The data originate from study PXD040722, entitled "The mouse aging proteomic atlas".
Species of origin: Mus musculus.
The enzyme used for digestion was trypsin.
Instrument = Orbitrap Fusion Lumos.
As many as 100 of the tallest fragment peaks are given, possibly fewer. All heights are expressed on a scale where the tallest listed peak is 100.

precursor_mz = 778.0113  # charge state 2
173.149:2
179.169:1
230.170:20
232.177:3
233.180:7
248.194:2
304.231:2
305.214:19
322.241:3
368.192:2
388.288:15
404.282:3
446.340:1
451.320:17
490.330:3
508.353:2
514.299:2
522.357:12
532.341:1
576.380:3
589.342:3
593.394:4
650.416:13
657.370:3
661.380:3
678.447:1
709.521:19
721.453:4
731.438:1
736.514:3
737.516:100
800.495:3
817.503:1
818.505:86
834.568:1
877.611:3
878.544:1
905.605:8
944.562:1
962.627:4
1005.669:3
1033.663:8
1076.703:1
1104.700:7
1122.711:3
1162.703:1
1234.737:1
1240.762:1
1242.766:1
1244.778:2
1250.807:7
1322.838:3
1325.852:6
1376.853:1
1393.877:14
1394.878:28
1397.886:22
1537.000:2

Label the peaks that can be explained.
* 305.214 = intact tag
* 368.192 = int. PAGAA
* 451.320 = y1
* 522.357 = y2
* 593.394 = y3
* 650.416 = y4
* 709.521 = a1
* 721.453 = y5
* 737.516 = b1
* 818.505 = y6
* 834.568 = b2
* 877.611 = a3
* 905.605 = b3
* 962.627 = b4
* 1005.669 = a5
* 1033.663 = b5
* 1076.703 = a6
* 1104.700 = b6

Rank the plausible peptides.
(+304.21)-K(+304.21)PAGAAK(+304.21)
Conf.: near certain

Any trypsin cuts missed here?
Zero missed sites.

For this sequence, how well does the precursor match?
By calculation the m/z is 778.0110, which means an error of +0.4 ppm.

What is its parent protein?
Histone H1.2 (H1-2, P15864), residues 130 to 136; number of other genes with the same peptide: 2.

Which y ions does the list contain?
y1, y2, y3, y4, y5 and y6.